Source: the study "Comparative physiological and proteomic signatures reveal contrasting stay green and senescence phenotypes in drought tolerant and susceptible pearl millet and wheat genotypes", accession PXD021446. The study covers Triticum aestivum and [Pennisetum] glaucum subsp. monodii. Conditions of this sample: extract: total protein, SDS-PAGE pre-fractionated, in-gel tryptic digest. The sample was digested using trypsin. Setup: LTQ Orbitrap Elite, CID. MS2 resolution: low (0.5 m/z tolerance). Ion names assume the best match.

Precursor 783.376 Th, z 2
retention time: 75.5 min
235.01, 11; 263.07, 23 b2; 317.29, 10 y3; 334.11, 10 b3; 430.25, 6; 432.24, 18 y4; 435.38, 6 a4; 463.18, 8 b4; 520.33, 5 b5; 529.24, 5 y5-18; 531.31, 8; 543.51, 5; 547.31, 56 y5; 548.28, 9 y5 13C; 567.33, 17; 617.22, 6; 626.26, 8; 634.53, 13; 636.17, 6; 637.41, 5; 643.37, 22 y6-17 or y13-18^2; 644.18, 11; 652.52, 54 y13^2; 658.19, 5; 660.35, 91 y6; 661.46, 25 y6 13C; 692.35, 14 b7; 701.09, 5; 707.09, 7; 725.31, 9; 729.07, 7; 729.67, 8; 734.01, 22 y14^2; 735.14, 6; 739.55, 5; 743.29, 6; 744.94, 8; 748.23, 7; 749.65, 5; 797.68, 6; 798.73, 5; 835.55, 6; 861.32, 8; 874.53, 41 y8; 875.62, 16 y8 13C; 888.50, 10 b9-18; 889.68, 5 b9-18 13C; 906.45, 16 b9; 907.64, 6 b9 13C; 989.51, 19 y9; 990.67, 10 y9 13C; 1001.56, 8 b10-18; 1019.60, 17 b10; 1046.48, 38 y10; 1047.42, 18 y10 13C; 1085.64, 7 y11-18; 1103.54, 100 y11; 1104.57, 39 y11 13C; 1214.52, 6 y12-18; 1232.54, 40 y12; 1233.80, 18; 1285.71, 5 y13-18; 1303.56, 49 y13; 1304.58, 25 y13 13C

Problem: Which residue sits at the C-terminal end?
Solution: The residue is arginine (R).

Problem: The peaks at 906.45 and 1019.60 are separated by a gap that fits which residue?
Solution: The separation is 113.15, consistent with leucine or isoleucine (L/I) at residue mass 113.08.

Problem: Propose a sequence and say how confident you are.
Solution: VYAEGGDTLLDDAAR, 99%

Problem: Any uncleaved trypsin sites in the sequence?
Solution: There are none.